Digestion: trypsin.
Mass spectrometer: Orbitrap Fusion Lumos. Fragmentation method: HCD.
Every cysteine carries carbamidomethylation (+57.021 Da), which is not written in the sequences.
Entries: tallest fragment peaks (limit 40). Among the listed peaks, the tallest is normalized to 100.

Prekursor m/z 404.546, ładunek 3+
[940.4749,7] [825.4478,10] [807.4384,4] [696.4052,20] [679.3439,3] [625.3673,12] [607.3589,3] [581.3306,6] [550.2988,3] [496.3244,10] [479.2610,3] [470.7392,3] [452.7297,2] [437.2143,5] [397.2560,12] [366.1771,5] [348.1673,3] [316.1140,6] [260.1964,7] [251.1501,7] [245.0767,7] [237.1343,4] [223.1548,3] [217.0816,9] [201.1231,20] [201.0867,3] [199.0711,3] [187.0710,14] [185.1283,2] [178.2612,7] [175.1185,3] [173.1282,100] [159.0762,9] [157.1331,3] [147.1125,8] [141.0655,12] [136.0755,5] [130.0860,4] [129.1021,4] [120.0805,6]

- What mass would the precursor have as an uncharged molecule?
  By the relation M = (m/z − 1.00728) × 3, M is 1210.616 Da.

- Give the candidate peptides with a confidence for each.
  1. SLADEAEVHLK (prob. 99%)

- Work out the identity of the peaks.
  a2 173.1282
y6 696.4052
b2 201.1231
int AD 187.0710
y5 625.3673
y3 397.2560
y4 496.3244
y7 825.4478
int AD-28 159.0762
int DE-28 217.0816
y1 147.1125
y2 260.1964
int DE 245.0767
y8 940.4749
int HL 251.1501
int ADE 316.1140
int AEVH 437.2143
int EVH 366.1771
int VH 237.1343
y1-17 130.0860
y1-18 129.1021
y7-18 807.4384
int EVHL 479.2610
y8^2+ 470.7392
y5-18 607.3589
int HL-28 223.1548
int LA-28 157.1331
int EA 201.0867
int EVH-18 348.1673
int LA 185.1283

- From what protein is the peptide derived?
  Growth arrest-specific protein 7 (GAS7, A0A2I3MEC7, Papio anubis), residues 281 to 291.

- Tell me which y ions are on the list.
  y1, y2, y3, y4, y5, y6, y7 and y8.